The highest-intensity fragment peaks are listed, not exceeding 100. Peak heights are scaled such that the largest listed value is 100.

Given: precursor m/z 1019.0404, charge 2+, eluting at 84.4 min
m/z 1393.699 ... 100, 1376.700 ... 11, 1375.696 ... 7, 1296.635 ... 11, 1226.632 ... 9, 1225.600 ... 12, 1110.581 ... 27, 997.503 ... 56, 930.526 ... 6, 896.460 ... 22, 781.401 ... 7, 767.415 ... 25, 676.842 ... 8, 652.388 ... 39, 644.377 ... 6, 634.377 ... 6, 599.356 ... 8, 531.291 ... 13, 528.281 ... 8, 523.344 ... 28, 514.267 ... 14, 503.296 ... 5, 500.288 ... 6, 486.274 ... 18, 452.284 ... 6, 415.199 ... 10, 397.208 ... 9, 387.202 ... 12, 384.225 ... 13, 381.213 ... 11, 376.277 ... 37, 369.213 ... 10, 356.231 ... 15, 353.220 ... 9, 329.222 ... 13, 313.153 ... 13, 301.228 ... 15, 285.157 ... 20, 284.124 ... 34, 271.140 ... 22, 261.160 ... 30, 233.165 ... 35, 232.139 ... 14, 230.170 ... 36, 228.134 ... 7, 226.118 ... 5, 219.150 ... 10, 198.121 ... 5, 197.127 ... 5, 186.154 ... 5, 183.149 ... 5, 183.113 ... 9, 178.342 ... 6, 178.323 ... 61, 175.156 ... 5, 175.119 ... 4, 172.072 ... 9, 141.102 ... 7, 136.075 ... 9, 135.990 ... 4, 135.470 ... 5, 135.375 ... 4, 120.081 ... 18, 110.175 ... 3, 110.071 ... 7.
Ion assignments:
  376.277 y1
  523.344 y2
  652.388 y3
  767.415 y4
  896.460 y5
  997.503 y6
  1110.581 y7
  1225.600 y8
  1296.635 y9
  1393.699 y10
  261.160 b2
  531.291 b5
  644.377 b6
  634.377 y3-H2O
  1375.696 y10-H2O
  1376.700 y10-NH3
  514.267 b5-NH3
  233.165 a2
  503.296 a5
  172.072 int GN
  228.134 int NL
  271.140 int VGN
  284.124 int PAD
  285.157 int GNL
  384.225 int VGNL
  397.208 int LPAD
  120.081 F immonium
  230.170 cleaved tag
Top hit: LFVGNLPADITEDEFK[TMT6plex]
Match confidence: 99%
Monoisotopic mass: 2036.0669 Da | Share of listed intensity explained: 65% | Bonds covered: 12 of 15 | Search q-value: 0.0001 | Protein's organism: Homo sapiens | Measured neutral mass: 2036.066 Da

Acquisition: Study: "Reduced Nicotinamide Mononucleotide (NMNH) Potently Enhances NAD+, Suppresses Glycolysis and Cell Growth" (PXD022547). Sampled organism(s): Homo sapiens. Recorded for this sample: material: cultured cells. The sample was digested using trypsin. How were the spectra acquired? On Orbitrap Fusion Lumos, using HCD.